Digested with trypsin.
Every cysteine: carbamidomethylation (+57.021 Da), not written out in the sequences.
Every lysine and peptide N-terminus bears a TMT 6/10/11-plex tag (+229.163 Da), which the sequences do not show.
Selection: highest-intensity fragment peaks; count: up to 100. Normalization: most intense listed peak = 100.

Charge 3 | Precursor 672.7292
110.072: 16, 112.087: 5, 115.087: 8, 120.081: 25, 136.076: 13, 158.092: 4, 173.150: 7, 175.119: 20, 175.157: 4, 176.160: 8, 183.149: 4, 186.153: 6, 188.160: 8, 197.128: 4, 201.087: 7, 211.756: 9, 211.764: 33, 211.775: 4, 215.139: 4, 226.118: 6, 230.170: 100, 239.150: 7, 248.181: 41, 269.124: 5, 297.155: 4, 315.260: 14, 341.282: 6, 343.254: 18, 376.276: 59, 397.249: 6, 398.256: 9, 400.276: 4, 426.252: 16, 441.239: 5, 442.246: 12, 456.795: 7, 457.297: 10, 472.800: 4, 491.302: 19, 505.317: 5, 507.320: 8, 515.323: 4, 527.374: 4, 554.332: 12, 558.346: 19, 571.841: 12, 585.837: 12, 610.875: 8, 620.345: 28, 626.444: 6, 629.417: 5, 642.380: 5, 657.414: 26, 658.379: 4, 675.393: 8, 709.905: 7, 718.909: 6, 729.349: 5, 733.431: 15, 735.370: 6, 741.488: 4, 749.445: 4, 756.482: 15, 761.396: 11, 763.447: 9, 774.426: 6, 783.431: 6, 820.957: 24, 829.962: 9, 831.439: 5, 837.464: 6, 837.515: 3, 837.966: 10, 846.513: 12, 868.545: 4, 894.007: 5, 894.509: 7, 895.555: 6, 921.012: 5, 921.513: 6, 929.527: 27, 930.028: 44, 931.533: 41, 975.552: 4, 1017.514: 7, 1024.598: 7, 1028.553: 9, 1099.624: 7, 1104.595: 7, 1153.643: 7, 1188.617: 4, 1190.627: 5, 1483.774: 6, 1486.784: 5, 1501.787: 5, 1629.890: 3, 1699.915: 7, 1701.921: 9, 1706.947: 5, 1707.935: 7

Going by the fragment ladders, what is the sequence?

From precursor m/z 672.7292 and charge 3+, the neutral mass comes to 2015.166 Da.

The y ladder begins at 19.018 (water plus a proton) and is read from the C-terminus:
y1 376.276: +357.258 = K(+229.16)
y2 491.302: +115.026 = D
y3 620.345: +129.043 = E
y4 733.431: +113.086 = L/I
y5 846.513: +113.082 = L/I
y6 975.552: +129.039 = E
y7 1104.595: +129.043 = E
Between the last y ion and the whole peptide (MH+): 911.58 = a stretch that the mass alone does not identify

Beginning at a proton (1.007), read the b ions from the N-terminus:
b1 343.254: +342.247 = L/I with the terminal +229.16
b2 457.297: +114.043 = N
b3 558.346: +101.049 = T
b4 657.414: +99.068 = V
b5 756.482: +99.068 = V

From b 756.482, y 1104.595 and the neutral mass: 156.10 = R

Sequence matched: LNTVVREELLEDK (theoretical mass 2015.167 Da). Note that the steps do not separate L from I.

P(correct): 0.99
Peaks accounted for: 112.09 (R-NH3 immonium), 230.17 (cleaved tag), 315.26 (a1), 343.25 (b1), 376.28 (y1), 456.80 (b6 2+), 457.30 (b2), 491.30 (y2), 558.35 (b3), 585.84 (b8 2+), 620.35 (y3), 629.42 (a4), 642.38 (b9 2+), 657.41 (b4), 733.43 (y4), 756.48 (b5), 763.45 (b11 2+), 820.96 (b12 2+), 837.46 (y12 2+), 837.97 (y12 2+ 13C), 846.51 (y5), 895.56 (b6-NH3), 975.55 (y6), 1024.60 (b7-NH3), 1104.60 (y7), 1153.64 (b8-NH3)